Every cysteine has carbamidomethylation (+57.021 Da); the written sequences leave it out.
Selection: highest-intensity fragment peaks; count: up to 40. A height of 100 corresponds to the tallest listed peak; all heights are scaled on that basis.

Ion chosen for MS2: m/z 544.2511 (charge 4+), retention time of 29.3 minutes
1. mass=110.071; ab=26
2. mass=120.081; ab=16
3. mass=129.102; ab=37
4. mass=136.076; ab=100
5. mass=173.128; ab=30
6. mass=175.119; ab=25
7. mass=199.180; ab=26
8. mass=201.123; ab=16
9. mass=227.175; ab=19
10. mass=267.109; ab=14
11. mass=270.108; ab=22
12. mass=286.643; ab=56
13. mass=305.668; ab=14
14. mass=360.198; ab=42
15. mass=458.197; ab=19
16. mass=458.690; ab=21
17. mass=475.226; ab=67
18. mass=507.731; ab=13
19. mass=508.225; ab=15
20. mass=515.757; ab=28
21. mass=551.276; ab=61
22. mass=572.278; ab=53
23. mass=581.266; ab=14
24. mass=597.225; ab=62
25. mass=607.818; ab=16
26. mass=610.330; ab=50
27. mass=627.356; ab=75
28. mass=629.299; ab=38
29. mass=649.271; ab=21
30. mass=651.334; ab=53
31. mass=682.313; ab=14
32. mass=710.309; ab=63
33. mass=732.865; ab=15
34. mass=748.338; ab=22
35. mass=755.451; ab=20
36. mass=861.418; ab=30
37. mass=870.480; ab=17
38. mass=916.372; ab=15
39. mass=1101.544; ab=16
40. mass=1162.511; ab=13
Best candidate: QCEAHLGHVFPDGPGPN[Deamidated]GQR
Assignment confidence: 90%
Modifications: deamidation on N17
Molecular formula: C92H136N30O30S
Calculated monoisotopic mass: 2172.9759 Da
Mass error: -0.3 ppm
Backbone bonds with an ion: 5 of 19
Organism: Homo sapiens
Peak identities:
1. mass=110.071; ab=26; ann=immonium H
2. mass=120.081; ab=16; ann=immonium F
3. mass=129.102; ab=37; ann=unknown
4. mass=136.076; ab=100; ann=unknown
5. mass=173.128; ab=30; ann=unknown
6. mass=175.119; ab=25; ann=y1
7. mass=199.180; ab=26; ann=unknown
8. mass=201.123; ab=16; ann=unknown
9. mass=227.175; ab=19; ann=unknown
10. mass=267.109; ab=14; ann=unknown
11. mass=270.108; ab=22; ann=internal PDG
12. mass=286.643; ab=56; ann=y5²⁺
13. mass=305.668; ab=14; ann=unknown
14. mass=360.198; ab=42; ann=y3
15. mass=458.197; ab=19; ann=y4-NH3
16. mass=458.690; ab=21; ann=b8-NH3²⁺
17. mass=475.226; ab=67; ann=y4
18. mass=507.731; ab=13; ann=b9-H2O²⁺
19. mass=508.225; ab=15; ann=b9-NH3²⁺
20. mass=515.757; ab=28; ann=unknown
21. mass=551.276; ab=61; ann=unknown
22. mass=572.278; ab=53; ann=y5
23. mass=581.266; ab=14; ann=b10-H2O²⁺
24. mass=597.225; ab=62; ann=unknown
25. mass=607.818; ab=16; ann=unknown
26. mass=610.330; ab=50; ann=unknown
27. mass=627.356; ab=75; ann=unknown
28. mass=629.299; ab=38; ann=y6
29. mass=649.271; ab=21; ann=unknown
30. mass=651.334; ab=53; ann=unknown
31. mass=682.313; ab=14; ann=unknown
32. mass=710.309; ab=63; ann=unknown
33. mass=732.865; ab=15; ann=unknown
34. mass=748.338; ab=22; ann=unknown
35. mass=755.451; ab=20; ann=unknown
36. mass=861.418; ab=30; ann=unknown
37. mass=870.480; ab=17; ann=unknown
38. mass=916.372; ab=15; ann=b8-NH3
39. mass=1101.544; ab=16; ann=unknown
40. mass=1162.511; ab=13; ann=b10-NH3

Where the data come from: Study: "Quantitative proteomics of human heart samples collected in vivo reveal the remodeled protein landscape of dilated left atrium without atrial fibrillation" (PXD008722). Derived from Homo sapiens. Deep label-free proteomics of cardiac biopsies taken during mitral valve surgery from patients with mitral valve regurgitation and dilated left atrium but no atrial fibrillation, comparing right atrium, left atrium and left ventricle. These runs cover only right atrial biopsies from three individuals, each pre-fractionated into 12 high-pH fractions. Conditions of this sample: material: right atrium biopsy; clinical group: mitral valve regurgitation; fraction: 2. Cleaved with trypsin. Run on Q Exactive, fragmented with HCD.